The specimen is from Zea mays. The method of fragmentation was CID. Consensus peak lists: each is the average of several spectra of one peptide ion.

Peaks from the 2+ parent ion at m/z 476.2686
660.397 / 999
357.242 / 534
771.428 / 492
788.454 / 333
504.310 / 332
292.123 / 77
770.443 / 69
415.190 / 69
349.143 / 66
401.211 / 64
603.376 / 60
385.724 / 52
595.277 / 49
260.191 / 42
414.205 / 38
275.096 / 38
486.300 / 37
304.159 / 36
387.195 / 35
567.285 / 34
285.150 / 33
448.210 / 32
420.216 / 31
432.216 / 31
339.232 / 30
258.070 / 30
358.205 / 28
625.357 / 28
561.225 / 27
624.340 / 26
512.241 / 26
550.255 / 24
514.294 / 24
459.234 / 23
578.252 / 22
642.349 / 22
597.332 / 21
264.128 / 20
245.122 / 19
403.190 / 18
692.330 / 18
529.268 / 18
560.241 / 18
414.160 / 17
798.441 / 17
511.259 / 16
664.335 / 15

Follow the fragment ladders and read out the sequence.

Precursor m/z = 476.2686, charge = 2+, neutral mass = 950.523 Da.

Starting from water plus a proton (19.018), the y series reads from the C-terminus:
y2 260.191: +241.173 = a gap (could be K + L/I, in either order)
y3 357.242: +97.051 = P
y4 504.310: +147.068 = F
y5 603.376: +99.066 = V
y6 660.397: +57.021 = G
y7 788.454: +128.057 = Q
Between the last y ion and the whole peptide (MH+): 163.08 = Y

The b ions, taken from the N-terminus, build up from a proton (1.007):
b2 292.123: +291.116 = a gap (could be Q + Y, in either order)
b3 349.143: +57.020 = G
b4 448.210: +99.067 = V
b5 595.277: +147.067 = F
b6 692.330: +97.053 = P
Taking water and the last b ion from MH+ leaves 241.19 = a gap (could be K + L/I, in either order)

Together the steps give YQGVFP(241.173 Da), with each open stretch written as its mass.

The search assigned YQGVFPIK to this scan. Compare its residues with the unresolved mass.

The gap of 241.173 is IK, calculated 241.179.
The peptide's calculated mass is 950.523 Da.

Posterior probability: 0.99
Interpreted peaks: 660.397 [y6], 357.242 [y3], 771.428 [y7-NH3], 788.454 [y7], 504.310 [y4], 292.123 [b2], 349.143 [b3], 401.211 [int(GVFP)], 603.376 [y5], 595.277 [b5], 260.191 [y2], 275.096 [b2-NH3], 486.300 [y4-H2O], 304.159 [int(GVF)], 567.285 [a5], 285.150 [int(QGV)], 448.210 [b4], 420.216 [a4], 432.216 [int(QGVF)], 339.232 [y3-H2O], 358.205 [int(FPI)], 578.252 [b5-NH3], 264.128 [a2], 245.122 [int(FP)], 692.330 [b6], 664.335 [a6]